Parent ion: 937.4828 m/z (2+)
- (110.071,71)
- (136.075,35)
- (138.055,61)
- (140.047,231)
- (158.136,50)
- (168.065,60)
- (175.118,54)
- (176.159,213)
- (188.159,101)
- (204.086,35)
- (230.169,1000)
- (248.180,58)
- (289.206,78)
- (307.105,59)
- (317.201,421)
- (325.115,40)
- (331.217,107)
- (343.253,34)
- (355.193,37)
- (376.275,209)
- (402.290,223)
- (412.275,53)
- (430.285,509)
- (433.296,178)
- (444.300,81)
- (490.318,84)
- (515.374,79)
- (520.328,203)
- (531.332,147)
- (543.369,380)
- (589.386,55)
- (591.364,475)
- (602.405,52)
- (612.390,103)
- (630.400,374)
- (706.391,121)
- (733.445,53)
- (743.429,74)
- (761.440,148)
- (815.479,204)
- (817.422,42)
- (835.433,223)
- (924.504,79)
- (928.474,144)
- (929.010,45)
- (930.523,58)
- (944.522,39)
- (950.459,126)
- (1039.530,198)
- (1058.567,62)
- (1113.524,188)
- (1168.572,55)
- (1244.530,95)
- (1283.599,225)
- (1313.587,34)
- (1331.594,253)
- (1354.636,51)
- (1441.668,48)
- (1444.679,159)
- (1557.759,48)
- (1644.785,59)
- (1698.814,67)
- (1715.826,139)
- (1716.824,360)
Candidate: (+229.16)-SIISMYDEDASGK(+229.16) (99%)
PTMs: a TMT 6/10/11-plex tag on the N-terminus and a TMT 6/10/11-plex tag on K13
Theoretical neutral mass: 1872.9545 Da
Mass error: -1.8 ppm
Intensity explained: 71%
Backbone bonds with an ion: 12 of 12
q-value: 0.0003
Order not shown by the fragments: none
Labelled peaks: 230.169 -> tag ion, 430.285 -> b2+, 591.364 -> y4+, 317.201 -> b1+, 543.369 -> b3+, 630.400 -> b4+, 1331.594 -> y10+, 1283.599 -> b9+, 835.433 -> y6+, 402.290 -> a2+, 376.275 -> y1+, 520.328 -> y3+, 1039.530 -> b7+, 1113.524 -> y8+, 433.296 -> y2+, 1444.679 -> y11+, 761.440 -> b5+, 928.474 -> precursor-H2O++, 950.459 -> y7+, 706.391 -> y5+, 612.390 -> b4-H2O+, 924.504 -> b6+, 515.374 -> a3+, 289.206 -> a1+, 743.429 -> b5-H2O+, 1168.572 -> b8+, 733.445 -> a5+, 412.275 -> b2-H2O+, 602.405 -> a4+, 1354.636 -> b10+, 1441.668 -> b11+, 1557.759 -> y12+, 817.422 -> y6-H2O+, 136.075 -> immonium Y, 1313.587 -> y10-H2O+

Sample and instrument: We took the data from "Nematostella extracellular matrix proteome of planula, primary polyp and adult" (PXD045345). The sample derives from Nematostella vectensis. Sample conditions: material: decellularized mesoglea (extracellular matrix). Protease used: trypsin. Which instrument? Q Exactive.